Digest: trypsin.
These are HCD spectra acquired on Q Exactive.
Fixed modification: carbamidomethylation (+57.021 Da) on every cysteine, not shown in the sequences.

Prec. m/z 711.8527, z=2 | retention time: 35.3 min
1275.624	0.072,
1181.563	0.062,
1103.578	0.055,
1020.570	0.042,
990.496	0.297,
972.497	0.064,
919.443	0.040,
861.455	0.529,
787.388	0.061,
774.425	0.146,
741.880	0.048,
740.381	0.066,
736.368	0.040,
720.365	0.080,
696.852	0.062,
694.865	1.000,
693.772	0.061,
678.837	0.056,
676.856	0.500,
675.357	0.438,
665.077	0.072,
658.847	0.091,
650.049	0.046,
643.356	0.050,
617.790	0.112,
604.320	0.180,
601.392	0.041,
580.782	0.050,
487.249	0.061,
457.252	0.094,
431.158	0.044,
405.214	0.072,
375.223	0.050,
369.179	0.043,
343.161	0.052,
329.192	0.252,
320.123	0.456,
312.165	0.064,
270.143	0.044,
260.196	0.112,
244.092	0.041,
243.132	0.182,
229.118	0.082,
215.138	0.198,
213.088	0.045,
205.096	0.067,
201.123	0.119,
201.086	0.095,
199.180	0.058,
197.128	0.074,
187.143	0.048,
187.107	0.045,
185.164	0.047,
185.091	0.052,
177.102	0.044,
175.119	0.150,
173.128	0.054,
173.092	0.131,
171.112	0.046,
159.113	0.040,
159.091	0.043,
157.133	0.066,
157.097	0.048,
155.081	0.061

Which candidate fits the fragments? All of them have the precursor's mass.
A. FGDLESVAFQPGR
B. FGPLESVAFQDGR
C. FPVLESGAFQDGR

Choose A, FGDLESVAFQPGR.

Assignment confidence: 99%
Peaks accounted for: 175.119 y1 | 177.102 a2 | 205.096 b2 | 312.165 y3-NH3 | 320.123 b3 | 329.192 y3 | 405.214 int(SVAF) | 457.252 y4 | 604.320 y5 | 675.357 y6 | 774.425 y7 | 861.455 y8 | 990.496 y9 | 1103.578 y10 | 1275.624 y12